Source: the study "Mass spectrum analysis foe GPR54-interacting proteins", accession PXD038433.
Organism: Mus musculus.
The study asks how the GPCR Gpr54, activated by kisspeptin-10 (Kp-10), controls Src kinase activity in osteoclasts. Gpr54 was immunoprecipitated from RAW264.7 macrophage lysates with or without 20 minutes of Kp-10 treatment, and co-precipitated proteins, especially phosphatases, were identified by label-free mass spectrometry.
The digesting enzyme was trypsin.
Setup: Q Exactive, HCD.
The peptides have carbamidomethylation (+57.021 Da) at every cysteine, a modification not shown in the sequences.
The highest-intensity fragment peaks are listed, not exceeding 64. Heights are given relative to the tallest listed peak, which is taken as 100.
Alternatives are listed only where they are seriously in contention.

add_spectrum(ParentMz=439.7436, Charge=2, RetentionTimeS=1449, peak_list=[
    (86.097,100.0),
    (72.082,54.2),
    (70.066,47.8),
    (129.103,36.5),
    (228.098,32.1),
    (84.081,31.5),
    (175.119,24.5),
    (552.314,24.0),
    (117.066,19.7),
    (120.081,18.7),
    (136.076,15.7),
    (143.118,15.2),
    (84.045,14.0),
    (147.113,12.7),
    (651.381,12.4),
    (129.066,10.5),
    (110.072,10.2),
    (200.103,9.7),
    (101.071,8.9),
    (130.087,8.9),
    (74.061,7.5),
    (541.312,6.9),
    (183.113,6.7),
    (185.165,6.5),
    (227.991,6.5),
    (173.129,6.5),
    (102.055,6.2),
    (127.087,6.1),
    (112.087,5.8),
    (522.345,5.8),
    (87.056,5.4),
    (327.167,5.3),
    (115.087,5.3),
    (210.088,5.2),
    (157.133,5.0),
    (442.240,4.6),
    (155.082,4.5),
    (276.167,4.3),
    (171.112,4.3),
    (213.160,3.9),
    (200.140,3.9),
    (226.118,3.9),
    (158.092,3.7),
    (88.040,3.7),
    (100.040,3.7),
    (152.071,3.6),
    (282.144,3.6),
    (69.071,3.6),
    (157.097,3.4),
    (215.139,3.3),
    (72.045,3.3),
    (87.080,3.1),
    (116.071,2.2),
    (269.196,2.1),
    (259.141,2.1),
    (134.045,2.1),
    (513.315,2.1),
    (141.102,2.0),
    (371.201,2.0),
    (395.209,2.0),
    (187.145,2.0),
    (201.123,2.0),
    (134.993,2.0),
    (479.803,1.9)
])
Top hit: (fo)-AQVIYTR
Certainty: high, 90%
PTMs: formylation on the N-terminus
Molecular formula: C39H63N11O12
Error: +7.8 ppm
Explained intensity: 51%
Bond coverage: 5 of 6
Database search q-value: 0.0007
Protein's organism: Mus musculus
Observed mass: 877.473 Da
Identified fragments: y1 (175.119); y2 (276.167); y4 (552.314); y5 (651.381); b1 (100.040); b2 (228.098); b3 (327.167); y1-17 (158.092); y2-17 (259.141); b2-18 (210.088); a1 (72.045); a2 (200.103); int. VI-28 (185.165); int. VI (213.160); imm(V) (72.082); imm(T) (74.061); imm(Q-17) (84.045); imm(L/I) (86.097); imm(Q) (101.071); imm(R-17) (112.087); imm(Y) (136.076)